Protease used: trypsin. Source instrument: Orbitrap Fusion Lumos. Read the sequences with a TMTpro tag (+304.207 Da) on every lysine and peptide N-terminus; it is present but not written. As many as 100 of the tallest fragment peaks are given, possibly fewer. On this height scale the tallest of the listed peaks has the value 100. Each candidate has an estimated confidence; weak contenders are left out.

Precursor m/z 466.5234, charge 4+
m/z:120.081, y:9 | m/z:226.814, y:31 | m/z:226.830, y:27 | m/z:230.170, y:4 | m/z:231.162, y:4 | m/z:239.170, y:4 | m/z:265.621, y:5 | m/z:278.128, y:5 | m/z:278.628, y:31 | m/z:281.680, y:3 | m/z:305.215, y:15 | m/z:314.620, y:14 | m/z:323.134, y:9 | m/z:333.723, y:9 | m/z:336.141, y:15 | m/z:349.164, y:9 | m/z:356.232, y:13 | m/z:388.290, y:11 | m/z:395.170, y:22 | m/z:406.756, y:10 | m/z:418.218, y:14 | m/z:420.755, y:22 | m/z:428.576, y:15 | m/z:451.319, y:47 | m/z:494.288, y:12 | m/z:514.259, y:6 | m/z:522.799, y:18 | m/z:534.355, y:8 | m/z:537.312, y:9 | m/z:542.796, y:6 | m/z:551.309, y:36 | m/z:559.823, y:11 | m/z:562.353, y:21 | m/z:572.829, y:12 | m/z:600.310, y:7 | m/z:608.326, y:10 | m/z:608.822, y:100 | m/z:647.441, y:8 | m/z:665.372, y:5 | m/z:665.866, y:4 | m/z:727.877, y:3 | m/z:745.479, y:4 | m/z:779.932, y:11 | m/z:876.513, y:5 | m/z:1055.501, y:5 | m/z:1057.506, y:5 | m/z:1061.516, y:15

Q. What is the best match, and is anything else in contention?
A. RLHEFGGDIT(-h2o)K [90%]

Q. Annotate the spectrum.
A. 608.822 [b8 2+], 451.319 [y1], 551.309 [b7 2+], 420.755 [b4 2+], 522.799 [b6 2+], 305.215 [tag ion], 356.232 [b3 2+], 494.288 [b5 2+], 120.081 [immonium F], 534.355 [y2], 647.441 [y3], 600.310 [b8-NH3 2+], 542.796 [b7-NH3 2+], 876.513 [y6], 665.372 [b9 2+], 231.162 [b1 2+]